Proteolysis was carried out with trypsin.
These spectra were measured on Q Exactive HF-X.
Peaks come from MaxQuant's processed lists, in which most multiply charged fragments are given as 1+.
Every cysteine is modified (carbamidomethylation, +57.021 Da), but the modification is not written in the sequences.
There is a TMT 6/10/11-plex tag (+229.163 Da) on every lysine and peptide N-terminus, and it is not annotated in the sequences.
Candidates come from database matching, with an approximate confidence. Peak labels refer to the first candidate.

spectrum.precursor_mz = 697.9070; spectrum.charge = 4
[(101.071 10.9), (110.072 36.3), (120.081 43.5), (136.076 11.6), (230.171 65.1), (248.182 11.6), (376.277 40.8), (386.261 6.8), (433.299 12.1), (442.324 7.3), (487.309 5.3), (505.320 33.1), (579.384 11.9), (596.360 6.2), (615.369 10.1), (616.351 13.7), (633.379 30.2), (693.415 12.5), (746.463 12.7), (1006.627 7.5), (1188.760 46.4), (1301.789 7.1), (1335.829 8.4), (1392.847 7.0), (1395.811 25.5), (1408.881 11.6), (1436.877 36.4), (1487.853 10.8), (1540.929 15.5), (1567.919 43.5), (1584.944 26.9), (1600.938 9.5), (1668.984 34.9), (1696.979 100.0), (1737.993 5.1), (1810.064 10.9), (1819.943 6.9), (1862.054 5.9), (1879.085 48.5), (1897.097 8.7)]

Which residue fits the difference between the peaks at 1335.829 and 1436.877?
Gap: 101.048 | Match: threonine (T) | Residue mass: 101.048

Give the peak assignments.
101.071 → immonium Q
120.081 → immonium F
230.171 → whole tag
376.277 → y1
487.309 → y2-H2O
505.320 → y2
615.369 → y3-H2O
616.351 → y3-NH3
633.379 → y3
746.463 → y4
1188.760 → b4
1335.829 → b5
1408.881 → a6
1436.877 → b6
1567.919 → b7

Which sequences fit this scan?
{"KKEDFTMQISFLQEK": "99%"}

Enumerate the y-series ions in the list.
y1, y2, y3 and y4.